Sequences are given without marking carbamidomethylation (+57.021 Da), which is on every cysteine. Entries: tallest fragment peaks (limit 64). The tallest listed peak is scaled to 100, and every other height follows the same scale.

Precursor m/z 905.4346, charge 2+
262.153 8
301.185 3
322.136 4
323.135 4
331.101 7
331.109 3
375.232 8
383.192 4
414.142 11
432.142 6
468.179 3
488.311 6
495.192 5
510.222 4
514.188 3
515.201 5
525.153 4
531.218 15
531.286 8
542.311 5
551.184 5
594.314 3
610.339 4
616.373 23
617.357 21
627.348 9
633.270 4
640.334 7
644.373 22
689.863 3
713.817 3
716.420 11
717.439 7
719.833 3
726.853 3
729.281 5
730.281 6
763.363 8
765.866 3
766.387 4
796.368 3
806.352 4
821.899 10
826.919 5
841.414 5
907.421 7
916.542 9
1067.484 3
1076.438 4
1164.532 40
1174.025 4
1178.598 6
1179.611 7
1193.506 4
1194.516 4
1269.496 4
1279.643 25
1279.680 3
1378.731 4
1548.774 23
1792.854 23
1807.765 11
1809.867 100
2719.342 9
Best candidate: EMNGVTDM[Oxidation]SLVELLSR
Estimated confidence: high
Modified residues: oxidation on M8; Mass error: -5.6 ppm; Matched intensity: 45%; Bond coverage: 9 of 15; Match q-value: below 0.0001; Protein: NACHT, LRR and PYD domains-containing protein 9 (NLRP9, Q288C4); Protein positions: 193-208; Stretches of unproven order: E1-G4, D7-M8, S9-L10, S15-R16
Matched peaks:
1809.867	p
1279.643	y11
617.357	y5
531.218	b5
414.142	b4-H2O
716.420	y6
916.542	y8
262.153	y2
375.232	y3
1179.611	y10 13C
640.334	y11++
1178.598	y10
488.311	y4
729.281	b7-H2O
766.387	y14-H2O++
1194.516	b11 13C
1193.506	b11
1076.438	b10-H2O
1378.731	y12
514.188	b5-NH3
689.863	y12++
Likely also present: LFVGNLPADITEDEFK (2+, m/z 904.45): b5 531.286, b6 644.373, y9 1067.484, y10 1164.532

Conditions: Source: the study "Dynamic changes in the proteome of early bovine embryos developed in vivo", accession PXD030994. The sample under study is from Bos taurus. Conditions of this sample: strain: Holstein (donor dams); material: pooled embryos; setting: developed in vivo; time: 8-12 cell stage. Proteolytic enzyme: trypsin. Data were collected on timsTOF Pro.